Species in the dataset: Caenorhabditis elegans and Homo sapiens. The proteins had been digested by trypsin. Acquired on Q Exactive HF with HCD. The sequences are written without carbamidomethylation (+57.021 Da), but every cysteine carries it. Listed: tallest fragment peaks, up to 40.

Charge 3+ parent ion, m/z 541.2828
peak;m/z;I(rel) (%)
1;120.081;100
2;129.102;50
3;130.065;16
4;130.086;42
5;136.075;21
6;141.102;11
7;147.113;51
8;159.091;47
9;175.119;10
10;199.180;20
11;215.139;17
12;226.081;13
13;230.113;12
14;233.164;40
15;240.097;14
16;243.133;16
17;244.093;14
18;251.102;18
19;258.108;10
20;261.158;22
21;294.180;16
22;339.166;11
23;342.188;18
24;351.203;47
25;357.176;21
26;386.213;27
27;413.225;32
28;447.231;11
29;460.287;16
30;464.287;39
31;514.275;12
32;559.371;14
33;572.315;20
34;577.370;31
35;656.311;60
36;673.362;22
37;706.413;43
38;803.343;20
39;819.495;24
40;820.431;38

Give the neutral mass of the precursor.
Take the m/z, subtract 1.00728, multiply what remains by 3, and you get 1620.827 Da.

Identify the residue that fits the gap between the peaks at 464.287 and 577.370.
The distance between the peaks is 113.083, which fits the residue mass of leucine or isoleucine (L/I), 113.084.

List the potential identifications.
RNAAENM(+15.99)LEILGFK
Match probability: 99%

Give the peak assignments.
147.11 [y1], 294.18 [y2], 351.20 [y3], 464.29 [y4], 577.37 [y5], 706.41 [y6], 819.50 [y7], 342.19 [b3], 413.23 [b4], 656.31 [b6], 803.34 [b7], 129.10 [y1-H2O], 130.09 [y1-NH3], 215.14 [int. LE-CO], 226.08 [int. EN-H2O], 243.13 [int. LE], 244.09 [int. EN], 120.08 [immonium F]

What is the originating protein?
Double-stranded RNA-binding protein Staufen homolog 1 (STAU1, O95793, Homo sapiens), residues 342 to 355.

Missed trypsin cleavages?
1, located after R1.